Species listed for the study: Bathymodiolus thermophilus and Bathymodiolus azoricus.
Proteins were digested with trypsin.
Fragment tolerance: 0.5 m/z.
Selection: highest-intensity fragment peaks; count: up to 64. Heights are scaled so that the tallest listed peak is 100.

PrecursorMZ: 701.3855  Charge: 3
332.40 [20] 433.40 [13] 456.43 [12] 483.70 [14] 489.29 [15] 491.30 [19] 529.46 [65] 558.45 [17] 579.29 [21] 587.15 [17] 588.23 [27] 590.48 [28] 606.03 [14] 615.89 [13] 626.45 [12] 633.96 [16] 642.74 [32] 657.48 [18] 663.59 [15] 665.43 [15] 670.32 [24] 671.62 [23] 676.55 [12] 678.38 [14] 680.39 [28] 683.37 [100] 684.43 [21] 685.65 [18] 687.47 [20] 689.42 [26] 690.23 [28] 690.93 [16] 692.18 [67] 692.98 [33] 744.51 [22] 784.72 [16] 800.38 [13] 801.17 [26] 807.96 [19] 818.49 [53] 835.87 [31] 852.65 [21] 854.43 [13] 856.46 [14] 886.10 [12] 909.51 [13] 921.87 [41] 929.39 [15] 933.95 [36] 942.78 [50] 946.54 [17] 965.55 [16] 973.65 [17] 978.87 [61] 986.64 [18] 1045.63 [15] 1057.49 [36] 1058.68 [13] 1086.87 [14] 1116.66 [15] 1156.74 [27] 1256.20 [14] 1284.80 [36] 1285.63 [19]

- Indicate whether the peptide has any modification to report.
  No modification to report.

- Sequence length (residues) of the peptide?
  The peptide has 19 residues.

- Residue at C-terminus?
  Lysine, symbol K.

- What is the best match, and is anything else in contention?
  FAITPLTEIAVQIDTDLNK
Conf.: 99%

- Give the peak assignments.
  y4+ 489.29, y5+ 590.48, y7+ 818.49, y8+ 946.54, y9+ 1045.63, y10+ 1116.66, y15++ 835.87, y16++ 886.10, y17++ 942.78, b3+ 332.40, b4+ 433.40, b7+ 744.51, b9+ 986.64, b10++ 529.46, b11+ 1156.74, b12+ 1284.80, b12++ 642.74, b17++ 921.87, b18++ 978.87, b12-H2O++ 633.96, b12+ iso1 1285.63

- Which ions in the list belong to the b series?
  b3, b4, b7, b9, b10, b11, b12, b17 and b18.

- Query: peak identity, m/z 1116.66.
  m/z 1116.66, ion y10+, the last 10 residues (AVQIDTDLNK), charge 1+.

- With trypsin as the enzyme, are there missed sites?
  The peptide contains none.

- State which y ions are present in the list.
  y4, y5, y7, y8, y9, y10, y15, y16 and y17.